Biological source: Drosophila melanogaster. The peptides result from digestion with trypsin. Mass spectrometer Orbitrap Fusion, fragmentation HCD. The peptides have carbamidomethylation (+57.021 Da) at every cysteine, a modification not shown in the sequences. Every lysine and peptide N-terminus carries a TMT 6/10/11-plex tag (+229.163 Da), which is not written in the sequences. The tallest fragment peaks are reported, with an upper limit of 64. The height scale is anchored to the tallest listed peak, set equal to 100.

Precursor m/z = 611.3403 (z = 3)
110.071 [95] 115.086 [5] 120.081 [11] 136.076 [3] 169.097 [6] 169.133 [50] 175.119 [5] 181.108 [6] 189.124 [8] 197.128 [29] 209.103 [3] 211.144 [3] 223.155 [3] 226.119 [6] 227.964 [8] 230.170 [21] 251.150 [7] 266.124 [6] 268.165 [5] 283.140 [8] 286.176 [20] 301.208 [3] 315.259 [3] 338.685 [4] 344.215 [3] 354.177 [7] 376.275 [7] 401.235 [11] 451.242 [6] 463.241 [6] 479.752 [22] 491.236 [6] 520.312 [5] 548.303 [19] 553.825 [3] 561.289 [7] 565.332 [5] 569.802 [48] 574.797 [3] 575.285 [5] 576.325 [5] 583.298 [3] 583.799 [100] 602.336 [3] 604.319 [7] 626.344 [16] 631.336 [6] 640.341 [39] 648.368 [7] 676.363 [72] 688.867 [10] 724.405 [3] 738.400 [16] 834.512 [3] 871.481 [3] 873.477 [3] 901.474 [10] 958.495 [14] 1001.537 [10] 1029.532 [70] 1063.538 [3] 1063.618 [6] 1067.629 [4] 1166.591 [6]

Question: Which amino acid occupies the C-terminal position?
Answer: Alanine (A).

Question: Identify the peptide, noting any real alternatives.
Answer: NGFQPQGAHLPVAPVA
Estimated confidence: 99%

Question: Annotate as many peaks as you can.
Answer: b9 2+ = 583.80, imm(H) = 110.07, b4 = 676.36, b8 = 1029.53, int. PV-CO = 169.13, b10 2+ = 640.34, int. PV = 197.13, intact tag = 230.17, y3 = 286.18, b3 = 548.30, b12 2+ = 738.40, b7 = 958.50, b2 = 401.24, imm(F) = 120.08, a8 = 1001.54, b11 2+ = 688.87, b6 = 901.47, int. PQG = 283.14, y2 = 189.12, int. HL = 251.15, int. QPQ = 354.18, a4 = 648.37, int. PQGAHL = 604.32, b9 = 1166.59, int. QP = 226.12, int. AH-CO = 181.11, int. PQGAH = 491.24, b10-H2O 2+ = 631.34, int. AP = 169.10, int. GAH = 266.12, b9-NH3 2+ = 575.29, y3-H2O = 268.17, a3 = 520.31, b1 = 344.22, int. AH = 209.10, int. LP = 211.14, int. HL-CO = 223.16, b9-H2O 2+ = 574.80, a6 = 873.48

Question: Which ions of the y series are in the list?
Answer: y2 and y3.

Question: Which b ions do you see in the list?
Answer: b1, b2, b3, b4, b6, b7, b8, b9, b10, b11 and b12.

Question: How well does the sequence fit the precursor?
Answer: With a calculated m/z of 611.3387, the error comes to +2.6 ppm.

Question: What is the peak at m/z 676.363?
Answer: Identity of m/z 676.363: b4 - the first 4 residues (NGFQ), charge 1+.